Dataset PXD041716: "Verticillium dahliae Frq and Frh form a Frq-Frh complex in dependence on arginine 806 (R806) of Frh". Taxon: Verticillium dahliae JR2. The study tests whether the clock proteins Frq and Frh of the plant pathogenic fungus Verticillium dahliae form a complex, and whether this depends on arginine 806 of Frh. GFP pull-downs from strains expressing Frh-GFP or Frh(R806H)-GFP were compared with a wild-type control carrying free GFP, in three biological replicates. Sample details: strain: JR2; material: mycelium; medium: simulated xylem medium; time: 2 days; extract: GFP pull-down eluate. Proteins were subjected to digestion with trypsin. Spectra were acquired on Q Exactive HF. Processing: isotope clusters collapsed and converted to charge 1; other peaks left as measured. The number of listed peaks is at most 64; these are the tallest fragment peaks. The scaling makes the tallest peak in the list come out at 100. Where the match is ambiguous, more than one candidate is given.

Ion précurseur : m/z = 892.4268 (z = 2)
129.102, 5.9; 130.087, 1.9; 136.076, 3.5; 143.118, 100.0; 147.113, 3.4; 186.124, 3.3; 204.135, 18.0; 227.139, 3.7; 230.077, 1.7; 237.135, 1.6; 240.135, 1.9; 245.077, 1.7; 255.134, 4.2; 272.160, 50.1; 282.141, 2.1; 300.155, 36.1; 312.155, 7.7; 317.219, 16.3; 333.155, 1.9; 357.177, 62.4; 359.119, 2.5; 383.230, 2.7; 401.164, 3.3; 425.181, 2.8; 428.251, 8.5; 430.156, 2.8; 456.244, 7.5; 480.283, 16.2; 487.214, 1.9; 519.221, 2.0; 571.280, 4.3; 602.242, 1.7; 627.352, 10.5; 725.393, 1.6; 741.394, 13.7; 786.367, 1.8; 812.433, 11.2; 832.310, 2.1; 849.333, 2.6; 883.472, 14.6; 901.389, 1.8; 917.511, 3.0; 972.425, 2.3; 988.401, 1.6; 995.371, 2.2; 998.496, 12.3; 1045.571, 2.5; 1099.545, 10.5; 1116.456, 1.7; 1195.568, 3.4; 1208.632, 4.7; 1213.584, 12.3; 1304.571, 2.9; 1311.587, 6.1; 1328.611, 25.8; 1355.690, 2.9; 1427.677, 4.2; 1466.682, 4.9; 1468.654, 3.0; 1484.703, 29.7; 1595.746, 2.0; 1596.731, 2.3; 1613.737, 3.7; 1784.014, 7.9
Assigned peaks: 143.118 is a1, 357.177 is b3, 272.160 is a2, 300.155 is b2, 1484.703 is y14, 1328.611 is y12, 204.135 is y2, 317.219 is y3, 480.283 is y4, 883.472 is y8, 741.394 is y6, 998.496 is y9, 1213.584 is y11, 812.433 is y7, 627.352 is y5, 1099.545 is y10, 428.251 is a4, 456.244 is b4, 1311.587 is y12-NH3, 129.102 is y1-H2O, 1466.682 is y14-H2O, 571.280 is b5, 1427.677 is y13, 1613.737 is y15, 136.076 is immonium Y, 1195.568 is y11-H2O, 147.113 is y1, 401.164 is internal-EGVD, 186.124 is y2-H2O, 1304.571 is b12, 425.181 is internal-NFY, 972.425 is b9, 1596.731 is y15-NH3, 282.141 is b2-H2O, 1595.746 is y15-H2O, 333.155 is internal-ANF, 130.087 is y1-NH3, 901.389 is b8, 786.367 is b7, 230.077 is internal-DN
Candidate: [Carbamidomethyl]-IEGVDNTDAANFYLGK (0.70)
Precursor neutral mass: 1782.839 Da